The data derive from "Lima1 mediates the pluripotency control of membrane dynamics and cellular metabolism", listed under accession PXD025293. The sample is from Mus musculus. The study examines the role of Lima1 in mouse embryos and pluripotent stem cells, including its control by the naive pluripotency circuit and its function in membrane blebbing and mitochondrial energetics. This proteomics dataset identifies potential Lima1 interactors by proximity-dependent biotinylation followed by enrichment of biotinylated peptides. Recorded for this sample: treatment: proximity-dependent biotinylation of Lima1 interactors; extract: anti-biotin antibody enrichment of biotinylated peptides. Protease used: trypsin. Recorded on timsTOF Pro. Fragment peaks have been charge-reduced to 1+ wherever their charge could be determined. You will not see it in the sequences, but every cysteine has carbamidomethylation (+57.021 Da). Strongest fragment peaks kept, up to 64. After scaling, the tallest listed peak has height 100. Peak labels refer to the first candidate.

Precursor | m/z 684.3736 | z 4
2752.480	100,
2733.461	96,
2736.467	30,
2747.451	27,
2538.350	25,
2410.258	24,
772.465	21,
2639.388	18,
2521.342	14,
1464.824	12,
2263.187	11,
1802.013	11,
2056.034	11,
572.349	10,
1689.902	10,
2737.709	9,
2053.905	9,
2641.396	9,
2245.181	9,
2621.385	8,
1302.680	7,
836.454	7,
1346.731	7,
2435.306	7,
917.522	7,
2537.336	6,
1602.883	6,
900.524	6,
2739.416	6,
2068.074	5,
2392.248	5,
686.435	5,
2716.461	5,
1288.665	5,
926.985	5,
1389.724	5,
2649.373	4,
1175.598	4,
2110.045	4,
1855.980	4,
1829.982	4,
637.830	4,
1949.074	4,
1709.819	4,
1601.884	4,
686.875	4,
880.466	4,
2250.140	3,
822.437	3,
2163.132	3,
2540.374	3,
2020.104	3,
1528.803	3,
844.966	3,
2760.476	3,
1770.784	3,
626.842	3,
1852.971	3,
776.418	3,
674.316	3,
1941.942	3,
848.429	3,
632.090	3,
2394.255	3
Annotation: nothing assigned
Call: unknown